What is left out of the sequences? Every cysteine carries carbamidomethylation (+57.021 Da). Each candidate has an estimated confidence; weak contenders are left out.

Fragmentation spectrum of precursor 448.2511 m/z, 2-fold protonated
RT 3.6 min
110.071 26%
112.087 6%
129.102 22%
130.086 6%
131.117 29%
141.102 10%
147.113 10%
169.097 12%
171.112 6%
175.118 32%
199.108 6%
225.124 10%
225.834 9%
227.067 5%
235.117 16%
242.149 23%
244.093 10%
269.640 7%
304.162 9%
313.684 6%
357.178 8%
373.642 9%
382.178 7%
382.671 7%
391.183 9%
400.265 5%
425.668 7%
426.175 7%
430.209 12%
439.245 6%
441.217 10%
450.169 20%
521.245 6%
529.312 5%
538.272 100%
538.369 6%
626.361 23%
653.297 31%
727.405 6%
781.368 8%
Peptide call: APTPEKPR
Confidence: 99%
Molecular formula: C39H66N12O12 | Monoisotopic mass: 894.4923 Da | Precursor error: -5.2 ppm | Explained intensity: 24% | Bond coverage: 5 of 7 | Species: Homo sapiens | Specificity: one end was not made by the enzyme | Residues the ladder does not order: A1-P2, K6-P7
Peak identities: 175.118 is y1, 400.265 is y3, 529.312 is y4, 626.361 is y5, 313.684 is y5^2, 727.405 is y6, 169.097 is b2, 141.102 is a2, 242.149 is a3, 439.245 is precursor-H2O^2, 112.087 is imm R-NH3

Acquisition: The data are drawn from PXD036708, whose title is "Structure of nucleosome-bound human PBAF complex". The sample analysed here came from Homo sapiens. Conditions of this sample: strain: Expi293F; material: purified recombinant PBAF complex bound to acetylated nucleosome; treatment: DSS cross-linking with ADP-BeF3. The proteins had been digested by trypsin. The mass spectrometer used was Q Exactive, with HCD as the fragmentation method.